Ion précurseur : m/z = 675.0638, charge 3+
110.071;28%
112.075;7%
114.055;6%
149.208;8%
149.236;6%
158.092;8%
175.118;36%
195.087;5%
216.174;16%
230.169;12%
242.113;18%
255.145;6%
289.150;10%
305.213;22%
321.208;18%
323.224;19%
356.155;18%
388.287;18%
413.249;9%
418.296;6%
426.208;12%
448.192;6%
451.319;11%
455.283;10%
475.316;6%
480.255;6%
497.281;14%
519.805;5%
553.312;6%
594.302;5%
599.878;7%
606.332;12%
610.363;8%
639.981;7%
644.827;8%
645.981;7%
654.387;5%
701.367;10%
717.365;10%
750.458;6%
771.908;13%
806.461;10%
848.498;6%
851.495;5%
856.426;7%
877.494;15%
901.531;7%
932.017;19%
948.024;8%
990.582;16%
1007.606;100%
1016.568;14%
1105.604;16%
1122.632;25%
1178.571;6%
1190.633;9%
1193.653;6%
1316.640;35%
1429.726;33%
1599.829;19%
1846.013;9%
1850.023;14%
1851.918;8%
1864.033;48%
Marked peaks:
114.055 b1
158.092 y1-NH3
175.118 y1
242.113 b2
255.145 y2-NH3
305.213 tag ion
356.155 b3
480.255 y5-NH3
497.281 y5
553.312 y11-NH3^2+
610.363 y6
806.461 y8-NH3
877.494 y9-NH3
901.531 b5
990.582 y10-NH3
1007.606 y10
1016.568 b6
1105.604 y11-NH3
1122.632 y11
Potential peptides:
1. (ac)-AQNLK(tmtpro)DLAGRLPAGPR - 0.99
Modifications: acetylation on the N-terminus and a TMTpro tag on K5
Elemental formula: C82[13C]7H152N26[15N]2O25
Precursor error: +1.8 ppm
Intensity explained: 40%
Backbone bonds with an ion: 8 of 15
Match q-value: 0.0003
Measured neutral mass: 2022.170 Da
Residues whose order the peaks leave open: L4-K5, L7-R10, P12-P15

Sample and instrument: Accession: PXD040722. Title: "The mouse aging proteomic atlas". The sample analysed here came from Mus musculus. Sample details: strain: C57BL/6J; genotype: wild type; mixed in run: ages 6, 15, 24 and 30 months. Peptides were generated by digestion with trypsin. MS instrument: Orbitrap Fusion Lumos.